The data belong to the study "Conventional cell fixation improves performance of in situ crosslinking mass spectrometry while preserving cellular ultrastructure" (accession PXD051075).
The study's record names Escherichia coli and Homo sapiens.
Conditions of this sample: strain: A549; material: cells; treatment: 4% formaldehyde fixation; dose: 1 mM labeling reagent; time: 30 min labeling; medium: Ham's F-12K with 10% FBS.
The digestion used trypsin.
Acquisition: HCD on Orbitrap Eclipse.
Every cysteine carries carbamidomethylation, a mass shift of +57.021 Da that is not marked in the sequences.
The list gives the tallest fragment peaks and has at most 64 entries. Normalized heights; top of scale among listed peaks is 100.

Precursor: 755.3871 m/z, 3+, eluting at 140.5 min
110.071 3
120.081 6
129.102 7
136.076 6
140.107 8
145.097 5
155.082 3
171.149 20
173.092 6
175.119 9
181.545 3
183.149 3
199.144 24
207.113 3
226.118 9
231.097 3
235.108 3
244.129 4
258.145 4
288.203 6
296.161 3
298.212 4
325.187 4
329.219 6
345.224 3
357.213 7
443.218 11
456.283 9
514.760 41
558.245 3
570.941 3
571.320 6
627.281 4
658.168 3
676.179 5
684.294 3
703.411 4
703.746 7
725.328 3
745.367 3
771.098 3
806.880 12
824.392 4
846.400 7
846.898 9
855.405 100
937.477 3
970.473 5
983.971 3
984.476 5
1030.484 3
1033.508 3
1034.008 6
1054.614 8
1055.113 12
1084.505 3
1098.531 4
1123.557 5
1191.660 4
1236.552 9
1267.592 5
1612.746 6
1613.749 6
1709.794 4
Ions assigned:
y1 +R 175.119
y3 +HM 443.218
y4 +D 558.245
y7 +DLK[+56.0262] 970.473
y8 +Q 1098.531
y13 1612.746
y13++ 806.880
y14 +P 1709.794
y14++ 855.405
y17++ +SGL 983.971
y18++ +V 1033.508
b2 +VV 199.144
b3 +V 298.212
y9-NH3 1267.592
y14-H2O++ 846.400
y14-NH3++ 846.898
a2 171.149
VSG-H2O internal 226.118
VSG internal 244.129
SGL internal 258.145
VSGL internal 357.213
H immonium 110.071
y17++ isotope 984.476
y18++ isotope 1034.008
y13 isotope 1613.749
Rank 1: VVVSGLPPSGSWQDLK[+56.0262]DHMR
Chance of being right: 0.40
Other candidates: something else, probability 0.60